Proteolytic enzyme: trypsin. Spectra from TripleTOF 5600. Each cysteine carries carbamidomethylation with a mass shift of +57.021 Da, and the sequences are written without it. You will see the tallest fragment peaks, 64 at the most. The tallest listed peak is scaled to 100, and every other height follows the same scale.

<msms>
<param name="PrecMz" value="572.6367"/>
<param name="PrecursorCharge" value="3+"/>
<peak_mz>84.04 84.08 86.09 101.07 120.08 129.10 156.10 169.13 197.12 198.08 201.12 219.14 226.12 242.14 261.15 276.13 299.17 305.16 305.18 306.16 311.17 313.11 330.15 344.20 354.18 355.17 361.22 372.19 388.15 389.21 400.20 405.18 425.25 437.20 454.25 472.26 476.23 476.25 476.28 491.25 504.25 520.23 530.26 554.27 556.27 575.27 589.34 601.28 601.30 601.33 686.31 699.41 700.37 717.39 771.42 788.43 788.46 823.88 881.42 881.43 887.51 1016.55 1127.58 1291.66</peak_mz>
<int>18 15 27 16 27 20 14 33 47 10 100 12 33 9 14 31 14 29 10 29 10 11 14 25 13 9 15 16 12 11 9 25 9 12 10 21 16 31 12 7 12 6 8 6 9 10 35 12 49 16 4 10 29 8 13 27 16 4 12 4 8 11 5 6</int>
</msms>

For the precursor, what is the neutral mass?
The calculation (m/z − 1.00728) × 3 returns 1714.888 Da.

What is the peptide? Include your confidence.
DIPVFQEVAQLSQNK
Confidence: near certain, 99%

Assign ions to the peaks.
Imm-K-NH3 (84.08); y3-NH3 (372.19); y3 (389.21); y4 (476.25); y5 (589.34); b6 (700.37); y6 (717.39); y7 (788.43); y8 (887.51); y9 (1016.55); b10 (1127.58); y11 (1291.66)

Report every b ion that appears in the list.
b6 and b10.

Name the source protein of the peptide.
HTH-type transcriptional regulator GadX (gadX, P58230), residues 90 to 104.